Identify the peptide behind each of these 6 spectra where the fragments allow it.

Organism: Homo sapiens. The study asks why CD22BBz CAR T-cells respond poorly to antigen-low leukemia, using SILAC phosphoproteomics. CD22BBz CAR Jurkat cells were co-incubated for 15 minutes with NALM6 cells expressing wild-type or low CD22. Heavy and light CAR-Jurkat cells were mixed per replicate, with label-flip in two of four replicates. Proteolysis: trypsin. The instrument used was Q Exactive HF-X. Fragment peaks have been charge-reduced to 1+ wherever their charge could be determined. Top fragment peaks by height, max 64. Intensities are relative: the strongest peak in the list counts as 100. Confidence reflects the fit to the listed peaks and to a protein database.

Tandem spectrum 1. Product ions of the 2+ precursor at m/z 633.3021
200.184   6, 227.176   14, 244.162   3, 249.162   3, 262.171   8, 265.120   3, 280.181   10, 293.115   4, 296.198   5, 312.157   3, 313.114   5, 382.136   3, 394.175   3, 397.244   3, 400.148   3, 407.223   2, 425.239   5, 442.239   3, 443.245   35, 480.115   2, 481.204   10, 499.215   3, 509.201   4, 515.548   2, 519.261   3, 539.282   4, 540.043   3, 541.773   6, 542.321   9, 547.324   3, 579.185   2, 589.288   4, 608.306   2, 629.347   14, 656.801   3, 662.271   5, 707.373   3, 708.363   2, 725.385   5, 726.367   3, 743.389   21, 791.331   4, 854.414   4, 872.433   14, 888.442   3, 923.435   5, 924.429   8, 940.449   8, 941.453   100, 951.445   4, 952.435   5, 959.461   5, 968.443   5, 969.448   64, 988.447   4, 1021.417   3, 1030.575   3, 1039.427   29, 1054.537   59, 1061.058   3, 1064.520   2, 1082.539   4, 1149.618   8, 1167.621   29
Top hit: LIS[+79.9663]ENSVYEK[+4.0251]
Match confidence: 0.99
Order not shown by the fragments: S6-V7, E9-K10
Assignments: 227.176 is b2 | 262.171 is y2-H2O | 265.120 is internal-YE-CO | 280.181 is y2 | 293.115 is internal-YE | 296.198 is b3-H3PO4 | 394.175 is b3 | 425.239 is b4-H3PO4 | 443.245 is y3 | 539.282 is b5-H3PO4 | 629.347 is y5 | 725.385 is b7-H3PO4 | 726.367 is y6-NH3 | 743.389 is y6 | 854.414 is y7-H2O | 872.433 is y7 | 888.442 is b8-H3PO4 | 941.453 is y8-H3PO4 | 1021.417 is y8-H2O | 1039.427 is y8 | 1054.537 is y9-H3PO4

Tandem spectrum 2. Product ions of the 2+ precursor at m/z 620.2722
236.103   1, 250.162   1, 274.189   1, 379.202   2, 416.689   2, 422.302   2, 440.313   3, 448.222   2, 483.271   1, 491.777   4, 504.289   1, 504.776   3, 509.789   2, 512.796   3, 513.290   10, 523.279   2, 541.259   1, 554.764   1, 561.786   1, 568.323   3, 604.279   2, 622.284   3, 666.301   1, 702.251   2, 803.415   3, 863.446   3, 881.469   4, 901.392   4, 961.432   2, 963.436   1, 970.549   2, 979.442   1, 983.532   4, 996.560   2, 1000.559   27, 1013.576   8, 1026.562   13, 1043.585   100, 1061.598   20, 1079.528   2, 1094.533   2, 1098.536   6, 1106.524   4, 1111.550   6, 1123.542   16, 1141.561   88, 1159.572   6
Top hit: R[+6.0201]SES[+79.9663]SS[+79.9663]PR[+6.0201]R[+6.0201]
Match confidence: 0.55
Close rivals: R[+6.0201]SESS[+79.9663]S[+79.9663]PR[+6.0201]R[+6.0201] [0.20]; R[+6.0201]SES[+79.9663]S[+79.9663]SPR[+6.0201]R[+6.0201] [0.10]
Localization is not certain.
Assignments, taking the likeliest candidate: 250.162 is b2 | 379.202 is b3 | 422.302 is y3-H2O | 440.313 is y3 | 448.222 is b4-H3PO4 | 702.251 is b6-H3PO4 | 961.432 is b8-H3PO4 | 979.442 is y8-H3PO4

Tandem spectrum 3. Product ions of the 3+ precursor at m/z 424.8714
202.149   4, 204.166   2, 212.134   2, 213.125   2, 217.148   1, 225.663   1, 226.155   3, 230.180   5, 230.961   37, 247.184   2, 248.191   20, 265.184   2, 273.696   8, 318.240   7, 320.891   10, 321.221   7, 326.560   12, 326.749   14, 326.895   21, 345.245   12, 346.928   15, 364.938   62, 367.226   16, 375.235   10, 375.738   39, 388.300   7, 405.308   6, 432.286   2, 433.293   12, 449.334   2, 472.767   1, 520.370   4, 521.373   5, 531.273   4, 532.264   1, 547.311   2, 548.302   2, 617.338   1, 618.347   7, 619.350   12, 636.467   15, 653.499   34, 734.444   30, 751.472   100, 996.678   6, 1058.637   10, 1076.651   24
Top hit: no reliable match

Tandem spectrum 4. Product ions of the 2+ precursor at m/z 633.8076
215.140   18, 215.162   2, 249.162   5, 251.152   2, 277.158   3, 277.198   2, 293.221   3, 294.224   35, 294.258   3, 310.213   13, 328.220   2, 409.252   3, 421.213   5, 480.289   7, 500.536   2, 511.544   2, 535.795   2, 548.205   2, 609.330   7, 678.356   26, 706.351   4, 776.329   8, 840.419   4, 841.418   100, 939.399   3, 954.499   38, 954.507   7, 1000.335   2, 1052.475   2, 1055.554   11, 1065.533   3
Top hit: LTIYS[+79.9663]EADLR[+6.0201]
Match confidence: 0.99
Order not shown by the fragments: L1-T2, L9-R10
Assignments: 215.140 is b2 | 249.162 is internal-IY-CO | 277.158 is internal-IY | 277.198 is y2-NH3 | 294.224 is y2 | 310.213 is b3-H2O | 328.220 is b3 | 409.252 is y3 | 421.213 is y7-H3PO4 2+ | 480.289 is y4 | 609.330 is y5 | 678.356 is y6-H3PO4 | 776.329 is y6 | 841.418 is y7-H3PO4 | 939.399 is y7 | 954.499 is y8-H3PO4 | 1052.475 is y8 | 1055.554 is y9-H3PO4

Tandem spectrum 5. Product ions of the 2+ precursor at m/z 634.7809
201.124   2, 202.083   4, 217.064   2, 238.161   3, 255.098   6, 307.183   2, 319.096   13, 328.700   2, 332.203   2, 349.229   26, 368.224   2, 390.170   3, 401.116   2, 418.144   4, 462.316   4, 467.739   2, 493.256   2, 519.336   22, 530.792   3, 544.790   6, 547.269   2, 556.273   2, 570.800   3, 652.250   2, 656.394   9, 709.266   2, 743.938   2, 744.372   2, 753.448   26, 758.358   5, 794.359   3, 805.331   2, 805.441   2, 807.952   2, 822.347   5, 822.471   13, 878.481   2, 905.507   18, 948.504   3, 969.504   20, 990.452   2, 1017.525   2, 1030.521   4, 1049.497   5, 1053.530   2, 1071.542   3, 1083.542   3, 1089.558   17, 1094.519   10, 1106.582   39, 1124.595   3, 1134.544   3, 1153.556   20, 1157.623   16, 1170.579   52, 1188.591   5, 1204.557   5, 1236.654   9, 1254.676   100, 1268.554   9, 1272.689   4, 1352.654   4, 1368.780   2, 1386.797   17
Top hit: SNM[+15.9949]S[+79.9663]PHGLPAR[+6.0201]
Match confidence: 0.99
Order not shown by the fragments: S1-N2, M3-S4, P9-R11
Assignments: 202.083 is b2 | 328.700 is y6 2+ | 332.203 is y3-NH3 | 349.229 is y3 | 418.144 is b4-H3PO4 | 462.316 is y4 | 519.336 is y5 | 652.250 is b6-H3PO4 | 656.394 is y6 | 753.448 is y7 | 822.471 is y8-H3PO4 | 969.504 is y9-H3PO4 | 990.452 is b10-H3PO4 | 1083.542 is y10-H3PO4 | 1268.554 is prec

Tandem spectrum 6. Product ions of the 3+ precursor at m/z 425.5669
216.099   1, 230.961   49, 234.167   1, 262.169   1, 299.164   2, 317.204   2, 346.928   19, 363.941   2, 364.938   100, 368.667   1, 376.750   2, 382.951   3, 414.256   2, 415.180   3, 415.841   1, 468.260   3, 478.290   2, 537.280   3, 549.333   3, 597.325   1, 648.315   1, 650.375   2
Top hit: AR[+6.0201]T[+79.9663]PLTAAQQK[+4.0251]
Match confidence: 0.90
Order not shown by the fragments: A1-R2, P4-L5, A8-K11
Assignments: 234.167 is b2 | 262.169 is y2-NH3 | 317.204 is b3-H3PO4 | 414.256 is b4-H3PO4 | 415.180 is b3 | 478.290 is y4 | 549.333 is y5 | 650.375 is y6